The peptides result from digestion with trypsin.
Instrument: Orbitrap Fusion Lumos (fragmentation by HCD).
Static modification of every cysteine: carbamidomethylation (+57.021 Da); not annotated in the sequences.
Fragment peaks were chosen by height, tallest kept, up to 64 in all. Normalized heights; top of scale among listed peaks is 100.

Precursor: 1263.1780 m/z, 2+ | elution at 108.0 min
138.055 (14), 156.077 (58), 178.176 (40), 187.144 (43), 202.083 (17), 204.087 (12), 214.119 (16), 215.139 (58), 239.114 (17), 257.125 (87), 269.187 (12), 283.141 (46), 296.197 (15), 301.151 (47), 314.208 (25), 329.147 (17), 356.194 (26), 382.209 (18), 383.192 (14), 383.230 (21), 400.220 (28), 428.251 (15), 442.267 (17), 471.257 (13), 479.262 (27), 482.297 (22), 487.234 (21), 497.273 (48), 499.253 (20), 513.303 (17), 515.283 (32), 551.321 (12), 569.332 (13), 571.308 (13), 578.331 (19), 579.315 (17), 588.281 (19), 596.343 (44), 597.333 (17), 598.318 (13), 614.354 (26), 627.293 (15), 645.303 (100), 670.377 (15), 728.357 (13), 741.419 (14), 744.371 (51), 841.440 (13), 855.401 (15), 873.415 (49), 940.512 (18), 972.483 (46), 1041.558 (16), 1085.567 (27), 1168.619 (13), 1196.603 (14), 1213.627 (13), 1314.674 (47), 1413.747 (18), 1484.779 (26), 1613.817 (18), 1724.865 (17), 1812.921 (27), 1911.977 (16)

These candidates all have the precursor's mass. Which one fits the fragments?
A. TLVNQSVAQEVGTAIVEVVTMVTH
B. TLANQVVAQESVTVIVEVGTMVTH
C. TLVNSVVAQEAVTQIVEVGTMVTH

TLVNSVVAQEAVTQIVEVGTMVTH, candidate C. Matched fragment ions of the b and y series: 8 for A, 12 for B and 23 for C.

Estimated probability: 0.99
Assignments:
y_1: 156.077
a_2: 187.144
int NS: 202.083
int VN: 214.119
b_2: 215.139
y_2-H2O: 239.114
y_2: 257.125
int VNS-H2O: 283.141
b_3-H2O: 296.197
int VNS: 301.151
b_3: 314.208
int AQE: 329.147
y_3: 356.194
int VNSV: 400.220
b_4: 428.251
int VTQI: 442.267
y_4: 487.234
b_5-H2O: 497.273
b_5: 515.283
y_5: 588.281
b_6-H2O: 596.343
b_6: 614.354
y_6-H2O: 627.293
y_6: 645.303
y_7: 744.371
y_8-H2O: 855.401
y_8: 873.415
y_9: 972.483
b_10: 1041.558
y_10: 1085.567
y_11-NH3: 1196.603
y_11: 1213.627
y_12: 1314.674
y_13: 1413.747
y_14: 1484.779
y_15: 1613.817
y_16-NH3: 1724.865
y_17: 1812.921
y_18: 1911.977